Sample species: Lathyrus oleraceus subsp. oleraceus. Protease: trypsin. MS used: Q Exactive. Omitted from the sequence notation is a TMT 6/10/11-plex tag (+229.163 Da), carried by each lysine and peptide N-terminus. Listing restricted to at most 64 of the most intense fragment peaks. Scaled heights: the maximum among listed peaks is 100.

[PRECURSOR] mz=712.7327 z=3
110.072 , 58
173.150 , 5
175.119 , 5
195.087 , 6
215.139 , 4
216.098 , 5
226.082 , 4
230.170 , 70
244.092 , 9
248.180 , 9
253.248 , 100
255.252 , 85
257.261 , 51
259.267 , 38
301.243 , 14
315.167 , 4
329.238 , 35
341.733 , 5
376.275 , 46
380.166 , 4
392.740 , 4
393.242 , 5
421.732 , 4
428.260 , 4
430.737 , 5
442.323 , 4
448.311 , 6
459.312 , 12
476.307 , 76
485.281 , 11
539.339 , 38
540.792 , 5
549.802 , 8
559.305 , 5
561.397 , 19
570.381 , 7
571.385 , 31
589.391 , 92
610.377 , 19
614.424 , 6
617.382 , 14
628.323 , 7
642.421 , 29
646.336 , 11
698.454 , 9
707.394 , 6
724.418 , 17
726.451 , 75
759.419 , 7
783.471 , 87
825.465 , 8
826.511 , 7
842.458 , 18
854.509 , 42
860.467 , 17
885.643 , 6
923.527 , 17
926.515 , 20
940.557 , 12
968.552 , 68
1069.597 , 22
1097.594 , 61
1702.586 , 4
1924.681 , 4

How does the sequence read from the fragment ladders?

The precursor is at m/z 712.7327, its charge is 3+, and its neutral mass is 2135.176 Da.

y series | from C-terminus | start H2O + H+ (19.018):
y1 376.275: +357.257 = K(+229.16)
y2 539.339: +163.064 = Y
y3 610.377: +71.038 = A
y4 724.418: +114.041 = N
y5 825.465: +101.047 = T
y6 926.515: +101.050 = T
From the last y ion to the intact peptide (MH+): 1209.67 = an open gap

b-ion series, N-terminus onward, starting at 1.007 (a proton):
b1 329.238: +328.231 = V with the terminal +229.16
b2 476.307: +147.069 = F
b3 589.391: +113.084 = L/I
b4 726.451: +137.060 = H
b5 783.471: +57.020 = G
b6 854.509: +71.038 = A
b7 968.552: +114.043 = N
b8 1097.594: +129.042 = E

b 1097.594 plus y 926.515 differs from the neutral mass plus two protons by 113.08 = L/I

The matched sequence, VFIHGANEITTNAYK, has a theoretical mass of 2135.178 Da. The mass differences alone cannot distinguish L from I.

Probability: 99%
Assignments: [(376.275, "y1"), (539.339, "y2"), (610.377, "y3"), (724.418, "y4"), (825.465, "y5"), (926.515, "y6"), (329.238, "b1"), (476.307, "b2"), (589.391, "b3"), (726.451, "b4"), (783.471, "b5"), (854.509, "b6"), (968.552, "b7"), (1097.594, "b8"), (707.394, "y4-NH3"), (571.385, "b3-H2O"), (540.792, "b8-NH3^2+"), (301.243, "a1"), (448.311, "a2"), (561.397, "a3"), (698.454, "a4"), (826.511, "a6"), (940.557, "a7"), (1069.597, "a8"), (195.087, "internal HG"), (215.139, "internal IT"), (216.098, "internal TN"), (226.082, "internal NE-H2O"), (244.092, "internal NE"), (380.166, "internal HGAN"), (110.072, "immonium H"), (230.170, "cleaved tag")]